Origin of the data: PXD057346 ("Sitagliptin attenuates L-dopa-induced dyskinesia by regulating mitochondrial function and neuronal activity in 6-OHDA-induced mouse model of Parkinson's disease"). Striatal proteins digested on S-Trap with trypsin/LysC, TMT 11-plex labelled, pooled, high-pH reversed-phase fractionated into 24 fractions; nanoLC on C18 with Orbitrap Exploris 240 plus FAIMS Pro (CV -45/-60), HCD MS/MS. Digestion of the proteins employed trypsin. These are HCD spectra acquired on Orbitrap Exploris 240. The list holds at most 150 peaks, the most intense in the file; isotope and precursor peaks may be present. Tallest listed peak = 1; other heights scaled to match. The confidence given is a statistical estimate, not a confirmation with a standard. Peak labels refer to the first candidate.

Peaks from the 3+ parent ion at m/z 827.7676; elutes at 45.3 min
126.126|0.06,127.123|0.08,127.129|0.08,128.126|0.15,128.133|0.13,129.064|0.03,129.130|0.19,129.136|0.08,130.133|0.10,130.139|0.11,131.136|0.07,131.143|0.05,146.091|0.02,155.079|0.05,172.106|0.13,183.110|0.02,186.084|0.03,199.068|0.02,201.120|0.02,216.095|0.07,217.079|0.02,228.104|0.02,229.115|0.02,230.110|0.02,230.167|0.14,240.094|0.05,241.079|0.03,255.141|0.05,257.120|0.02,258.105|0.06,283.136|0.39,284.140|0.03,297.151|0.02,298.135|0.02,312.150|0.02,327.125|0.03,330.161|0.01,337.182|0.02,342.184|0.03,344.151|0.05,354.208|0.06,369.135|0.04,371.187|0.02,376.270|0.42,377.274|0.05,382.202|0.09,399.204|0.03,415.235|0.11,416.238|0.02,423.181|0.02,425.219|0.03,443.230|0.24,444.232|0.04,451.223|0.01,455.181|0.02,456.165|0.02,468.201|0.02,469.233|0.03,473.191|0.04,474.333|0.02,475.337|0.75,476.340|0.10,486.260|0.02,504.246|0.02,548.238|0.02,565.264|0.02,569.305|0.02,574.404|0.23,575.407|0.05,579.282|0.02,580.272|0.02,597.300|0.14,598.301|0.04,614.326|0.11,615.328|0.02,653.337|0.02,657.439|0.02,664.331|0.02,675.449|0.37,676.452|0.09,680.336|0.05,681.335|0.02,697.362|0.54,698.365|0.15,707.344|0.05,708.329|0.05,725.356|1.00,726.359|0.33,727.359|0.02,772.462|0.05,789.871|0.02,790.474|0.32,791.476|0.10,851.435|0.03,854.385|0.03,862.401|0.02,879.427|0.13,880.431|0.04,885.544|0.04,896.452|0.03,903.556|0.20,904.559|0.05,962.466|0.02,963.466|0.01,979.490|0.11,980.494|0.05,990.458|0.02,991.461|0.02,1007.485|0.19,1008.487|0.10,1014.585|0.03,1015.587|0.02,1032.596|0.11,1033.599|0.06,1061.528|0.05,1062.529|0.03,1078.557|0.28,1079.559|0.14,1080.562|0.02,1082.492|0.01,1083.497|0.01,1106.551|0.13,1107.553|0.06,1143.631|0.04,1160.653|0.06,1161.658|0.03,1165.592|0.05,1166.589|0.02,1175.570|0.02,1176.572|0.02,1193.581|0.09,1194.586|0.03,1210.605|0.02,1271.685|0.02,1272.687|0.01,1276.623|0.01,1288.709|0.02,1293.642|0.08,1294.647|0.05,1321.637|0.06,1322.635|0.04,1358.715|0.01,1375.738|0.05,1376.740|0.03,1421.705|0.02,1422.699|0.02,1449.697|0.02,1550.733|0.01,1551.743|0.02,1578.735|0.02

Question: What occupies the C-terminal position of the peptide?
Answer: K, that is, lysine.

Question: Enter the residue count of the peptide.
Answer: Residues: 22.

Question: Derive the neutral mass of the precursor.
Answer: 2480.281 Da, i.e. (m/z − 1.00728) × 3.

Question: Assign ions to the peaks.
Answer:
376.270	y1 +K[TMT6plex]
475.337	y2 +V
574.404	y3 +V
675.449	y4 +T
790.474	y5 +D
903.556	y6 +L
1032.596	y7 +E
1160.653	y8 +Q
1288.709	y9 +Q
1375.738	y10 +S
342.184	b4
443.230	b5 +T
597.300	b7 +PG
725.356	b8 +Q
879.427	b10 +PG
1007.485	b11 +Q
504.246	b11^2+
1106.551	b12 +V
1193.581	b13 +S
1321.637	b14 +Q
1449.697	b15 +Q
1578.735	b16 +E
789.871	b16^2+
657.439	y4-H2O
772.462	y5-H2O
885.544	y6-H2O
1014.585	y7-H2O
1143.631	y8-NH3
1271.685	y9-NH3
1358.715	y10-NH3
425.219	b5-H2O
580.272	b7-NH3
707.344	b8-H2O
708.329	b8-NH3
862.401	b10-NH3
990.458	b11-NH3
1175.570	b13-H2O
415.235	a5
569.305	a7
697.362	a8
851.435	a10
979.490	a11
1078.557	a12
1165.592	a13
1293.642	a14
1421.705	a15
1550.733	a16
129.064	int GA
155.079	int PG
183.110	int TV-H2O
186.084	int GQ
199.068	int DT-H2O
201.120	int TV
216.095	int SQ
217.079	int DT
229.115	int LD
230.110	int AGT
240.094	int QE-H2O
257.120	int QQ
258.105	int QE
283.136	int PGQ
312.150	int LDT-H2O
330.161	int LDT
344.151	int SQQ
371.187	int QEL
382.202	int PGQV
469.233	int PGQVS
473.191	int SQQE
565.264	int PGQPGQ
230.167	cleaved tag
126.126	reporter
127.123	reporter
127.129	reporter
128.126	reporter
128.133	reporter
129.130	reporter
129.136	reporter
130.133	reporter
130.139	reporter
131.136	reporter
131.143	reporter
284.140	int PGQ 13C
377.274	y1 13C
416.238	a5 13C
444.232	b5 13C
476.340	y2 13C
575.407	y3 13C
598.301	b7 13C
676.452	y4 13C
698.365	a8 13C
726.359	b8 13C
727.359	b8 13C2
791.476	y5 13C
880.431	b10 13C
904.559	y6 13C
980.494	a11 13C
991.461	b11-NH3 13C
1008.487	b11 13C
1015.587	y7-H2O 13C
1033.599	y7 13C
1079.559	a12 13C
1080.562	a12 13C2
1107.553	b12 13C
1161.658	y8 13C
1166.589	a13 13C
1176.572	b13-H2O 13C
1194.586	b13 13C
1272.687	y9-NH3 13C
1294.647	a14 13C
1322.635	b14 13C
1376.740	y10 13C
1422.699	a15 13C
1551.743	a16 13C

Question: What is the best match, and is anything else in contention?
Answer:
1. RGAGTPGQPGQVSQQELDTVVK[TMT6plex] - 99%

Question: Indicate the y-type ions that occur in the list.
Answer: y1, y2, y3, y4, y5, y6, y7, y8, y9 and y10.